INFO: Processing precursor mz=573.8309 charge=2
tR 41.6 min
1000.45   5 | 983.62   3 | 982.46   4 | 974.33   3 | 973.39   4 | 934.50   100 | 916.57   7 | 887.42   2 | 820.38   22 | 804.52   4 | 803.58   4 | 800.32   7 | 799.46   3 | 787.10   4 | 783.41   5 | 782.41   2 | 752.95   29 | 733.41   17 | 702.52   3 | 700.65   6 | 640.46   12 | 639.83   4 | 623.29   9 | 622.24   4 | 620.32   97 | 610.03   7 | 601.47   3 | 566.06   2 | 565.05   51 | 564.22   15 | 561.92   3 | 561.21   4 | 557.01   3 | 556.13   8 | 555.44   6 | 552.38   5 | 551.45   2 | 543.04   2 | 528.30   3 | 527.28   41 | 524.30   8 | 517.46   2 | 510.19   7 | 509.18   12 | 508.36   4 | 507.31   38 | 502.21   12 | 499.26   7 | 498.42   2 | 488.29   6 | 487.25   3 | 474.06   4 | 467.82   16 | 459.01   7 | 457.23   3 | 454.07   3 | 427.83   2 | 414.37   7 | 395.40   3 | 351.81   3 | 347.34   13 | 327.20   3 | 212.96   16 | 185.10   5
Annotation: a2 (185.10), b2 (212.96), b3 (327.20), y3 (347.34), b4 (414.37), y8++ (467.82), y4 (507.31), y4 13C (508.36), b5-H2O (509.18), y9++ (524.30), b5 (527.28), b5 13C (528.30), p-H2O++ (565.05), y5 (620.32), b6-NH3 (623.29), b6 (640.46), y6 (733.41), b7-H2O (782.41), b7-NH3 (783.41), b7 (800.32), y7 (820.38), b8 (887.42), y8-H2O (916.57), y8 (934.50), b9-H2O (982.46), b9 (1000.45)
Candidate: VLNSLIC(+57.02)SLK [near certain, 99%]
Modified residues: carbamidomethylation on C7
Chemical formula: C50H91N13O15S
Bond coverage: 9 of 9
Observed mass: 1145.647 Da

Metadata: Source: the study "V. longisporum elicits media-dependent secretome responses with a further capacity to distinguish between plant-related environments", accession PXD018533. This sample is of Verticillium longisporum origin. Conditions of this sample: strain: Vl43; material: culture supernatant (exoproteome); medium: simulated xylem medium; time: 4 days in test medium after 4 days pre-culture. Protease used: trypsin. Instrument and fragmentation method: LTQ Orbitrap Velos, CID. Expect fragment mass errors of up to 0.5 m/z.